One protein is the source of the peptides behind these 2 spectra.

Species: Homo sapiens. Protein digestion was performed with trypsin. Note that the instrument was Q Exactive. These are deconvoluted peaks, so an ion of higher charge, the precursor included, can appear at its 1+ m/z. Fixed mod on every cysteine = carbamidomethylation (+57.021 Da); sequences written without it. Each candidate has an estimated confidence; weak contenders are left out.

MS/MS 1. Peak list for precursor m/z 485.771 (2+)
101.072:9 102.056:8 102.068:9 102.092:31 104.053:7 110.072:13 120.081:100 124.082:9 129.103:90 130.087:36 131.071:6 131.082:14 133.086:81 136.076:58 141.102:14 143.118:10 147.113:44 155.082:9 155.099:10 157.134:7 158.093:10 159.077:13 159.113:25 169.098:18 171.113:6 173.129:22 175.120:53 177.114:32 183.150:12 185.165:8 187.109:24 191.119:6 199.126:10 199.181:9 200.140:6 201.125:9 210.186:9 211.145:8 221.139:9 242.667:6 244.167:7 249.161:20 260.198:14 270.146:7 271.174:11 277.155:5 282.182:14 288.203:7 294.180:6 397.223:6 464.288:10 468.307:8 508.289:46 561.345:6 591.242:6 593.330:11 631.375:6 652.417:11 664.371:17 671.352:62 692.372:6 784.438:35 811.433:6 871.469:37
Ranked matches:
* VSLYGYLR: confident
Interpreted peaks:
mz,ion
136.076,imm Y
158.093,y1-NH3
159.113,a2
169.098,b2-H2O
175.120,y1
187.109,b2
271.174,y2-NH3
282.182,b3-H2O
288.203,y2
508.289,y4
671.352,y5
784.438,y6
871.469,y7

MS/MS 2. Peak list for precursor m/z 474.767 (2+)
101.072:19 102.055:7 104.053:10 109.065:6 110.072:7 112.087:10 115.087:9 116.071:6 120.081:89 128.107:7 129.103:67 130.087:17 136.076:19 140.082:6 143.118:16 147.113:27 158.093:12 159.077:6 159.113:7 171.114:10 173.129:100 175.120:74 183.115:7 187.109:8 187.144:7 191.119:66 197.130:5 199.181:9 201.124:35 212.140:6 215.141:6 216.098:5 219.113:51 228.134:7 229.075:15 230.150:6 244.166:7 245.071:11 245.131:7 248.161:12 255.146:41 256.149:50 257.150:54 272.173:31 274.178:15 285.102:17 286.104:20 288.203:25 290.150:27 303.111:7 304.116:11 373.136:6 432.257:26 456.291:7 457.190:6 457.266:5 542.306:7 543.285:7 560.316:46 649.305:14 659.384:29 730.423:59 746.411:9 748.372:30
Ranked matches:
* AFAVQSAVR: confident
Interpreted peaks:
mz,ion
101.072,imm Q
112.087,imm R-NH3
120.081,imm F
158.093,y1-NH3
175.120,y1
191.119,a2
219.113,b2
290.150,b3
432.257,y4
542.306,y5-H2O
543.285,y5-NH3
560.316,y5
659.384,y6
730.423,y7

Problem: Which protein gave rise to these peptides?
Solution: Ribosome biogenesis protein BMS1 homolog (BMS1, Q14692).

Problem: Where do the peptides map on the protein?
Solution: AFAVQSAVR (44-52), VSLYGYLR (280-287).

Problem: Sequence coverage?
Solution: The covered part amounts to 17 of 1282 residues (1%).